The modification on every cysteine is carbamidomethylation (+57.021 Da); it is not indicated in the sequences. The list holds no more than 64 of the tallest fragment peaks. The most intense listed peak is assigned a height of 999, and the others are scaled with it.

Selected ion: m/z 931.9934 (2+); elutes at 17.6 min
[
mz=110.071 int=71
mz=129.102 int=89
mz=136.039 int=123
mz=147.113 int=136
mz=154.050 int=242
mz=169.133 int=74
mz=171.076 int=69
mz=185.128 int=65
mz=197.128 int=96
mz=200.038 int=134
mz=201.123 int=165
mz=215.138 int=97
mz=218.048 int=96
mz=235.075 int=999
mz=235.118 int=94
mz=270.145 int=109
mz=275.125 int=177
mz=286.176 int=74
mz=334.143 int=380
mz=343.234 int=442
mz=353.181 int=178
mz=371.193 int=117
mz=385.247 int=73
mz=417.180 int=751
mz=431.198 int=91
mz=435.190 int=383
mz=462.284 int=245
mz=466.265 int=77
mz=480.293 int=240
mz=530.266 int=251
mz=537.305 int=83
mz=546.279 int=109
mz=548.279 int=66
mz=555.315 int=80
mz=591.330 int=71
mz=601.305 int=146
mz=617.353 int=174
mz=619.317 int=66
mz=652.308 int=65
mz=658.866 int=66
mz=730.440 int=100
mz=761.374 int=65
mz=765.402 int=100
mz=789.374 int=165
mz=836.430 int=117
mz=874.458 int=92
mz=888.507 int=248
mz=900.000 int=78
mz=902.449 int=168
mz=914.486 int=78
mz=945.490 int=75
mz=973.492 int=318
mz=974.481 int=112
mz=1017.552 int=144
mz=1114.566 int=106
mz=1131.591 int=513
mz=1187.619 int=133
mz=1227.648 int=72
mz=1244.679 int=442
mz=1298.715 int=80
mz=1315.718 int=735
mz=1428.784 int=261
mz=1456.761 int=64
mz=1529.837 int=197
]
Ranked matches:
#1 SM[Oxidation]VTIALNEGTLHHPVK (99%)
Modifications: oxidation on M2
Precursor mass error: +0.1 ppm
Share of listed intensity explained: 75%
Backbone bonds with an ion: 13 of 16
Source protein: Small ribosomal subunit protein uS5 (rpsE, Q9KP01)
Location: 71-87
Taxon: Vibrio cholerae
Order not shown by the fragments: S1-M2, G10-T11, P15-V16
Matched peaks:
[
mz=110.071 int=71 immonium H
mz=129.102 int=89 y1-H2O
mz=136.039 int=123 ?
mz=147.113 int=136 y1
mz=154.050 int=242 ?
mz=169.133 int=74 PV-CO internal
mz=171.076 int=69 b2-CH4SO
mz=185.128 int=65 IA internal
mz=197.128 int=96 PV internal
mz=200.038 int=134 ?
mz=201.123 int=165 VT internal
mz=215.138 int=97 TI internal
mz=218.048 int=96 ?
mz=235.075 int=999 b2
mz=235.118 int=94 HP internal
mz=270.145 int=109 b3-CH4SO
mz=275.125 int=177 HH internal
mz=286.176 int=74 TIA internal
mz=334.143 int=380 b3
mz=343.234 int=442 y3
mz=353.181 int=178 ?
mz=371.193 int=117 b4-CH4SO
mz=385.247 int=73 VTIA internal
mz=417.180 int=751 b4-H2O
mz=431.198 int=91 ?
mz=435.190 int=383 b4
mz=462.284 int=245 y4-H2O
mz=466.265 int=77 ?
mz=480.293 int=240 y4
mz=530.266 int=251 b5-H2O
mz=537.305 int=83 ?
mz=546.279 int=109 ?
mz=548.279 int=66 b5
mz=555.315 int=80 b6-CH4SO
mz=591.330 int=71 ?
mz=601.305 int=146 b6-H2O
mz=617.353 int=174 y5
mz=619.317 int=66 b6
mz=652.308 int=65 ?
mz=658.866 int=66 ?
mz=730.440 int=100 y6
mz=761.374 int=65 ?
mz=765.402 int=100 ?
mz=789.374 int=165 ?
mz=836.430 int=117 ?
mz=874.458 int=92 ?
mz=888.507 int=248 y8
mz=900.000 int=78 precursor-CH4SO 2+
mz=902.449 int=168 ?
mz=914.486 int=78 ?
mz=945.490 int=75 ?
mz=973.492 int=318 ?
mz=974.481 int=112 ?
mz=1017.552 int=144 y9
mz=1114.566 int=106 y10-NH3
mz=1131.591 int=513 y10
mz=1187.619 int=133 ?
mz=1227.648 int=72 y11-NH3
mz=1244.679 int=442 y11
mz=1298.715 int=80 ?
mz=1315.718 int=735 y12
mz=1428.784 int=261 y13
mz=1456.761 int=64 b14-CH4SO
mz=1529.837 int=197 y14
]

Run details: In terms of species, the sample is from Vibrio cholerae O1 biovar El Tor str. N16961. Experimental condition: strain: N16961; material: membrane fraction; fraction: gel band 10. Enzyme used for proteolysis: trypsin. Acquisition was done on Orbitrap Fusion Lumos.